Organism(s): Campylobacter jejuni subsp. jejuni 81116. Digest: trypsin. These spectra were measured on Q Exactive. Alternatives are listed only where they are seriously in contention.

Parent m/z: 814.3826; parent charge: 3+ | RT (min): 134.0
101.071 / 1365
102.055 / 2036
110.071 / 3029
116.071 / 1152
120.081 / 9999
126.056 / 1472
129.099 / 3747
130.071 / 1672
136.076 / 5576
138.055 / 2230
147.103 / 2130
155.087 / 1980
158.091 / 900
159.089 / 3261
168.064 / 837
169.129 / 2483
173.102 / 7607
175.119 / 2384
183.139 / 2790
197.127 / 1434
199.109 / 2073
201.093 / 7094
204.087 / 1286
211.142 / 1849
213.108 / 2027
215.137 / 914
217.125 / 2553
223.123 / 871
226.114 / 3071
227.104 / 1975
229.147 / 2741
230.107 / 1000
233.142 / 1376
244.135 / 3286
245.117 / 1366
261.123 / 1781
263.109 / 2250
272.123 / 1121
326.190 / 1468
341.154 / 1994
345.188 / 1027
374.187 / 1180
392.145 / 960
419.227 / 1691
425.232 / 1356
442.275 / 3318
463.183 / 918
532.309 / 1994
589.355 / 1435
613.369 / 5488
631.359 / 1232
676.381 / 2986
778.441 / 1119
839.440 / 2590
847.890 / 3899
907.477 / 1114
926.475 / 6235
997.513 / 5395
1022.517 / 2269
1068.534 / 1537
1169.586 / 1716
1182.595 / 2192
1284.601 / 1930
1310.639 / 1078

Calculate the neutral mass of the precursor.
Subtract 1.00728 from the m/z and multiply the result by 3: 2440.126 Da.

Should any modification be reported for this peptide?
Nope.

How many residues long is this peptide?
23 residues long.

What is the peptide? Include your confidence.
AEASSEGAEWLQNAASYSFPVAR
Match confidence: firm
Competing matches: none in contention

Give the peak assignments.
120.08 immonium F, 926.48 y8, 136.08 immonium Y, 997.51 y9, 442.28 y4, 159.09 immonium W, 676.38 y6, 839.44 y7, 175.12 y1, 1182.60 y11, 102.06 immonium E, 1068.53 y10, 589.36 y5, 101.07 immonium Q, 272.12 b3, 1310.64 y12, 158.09 y1-17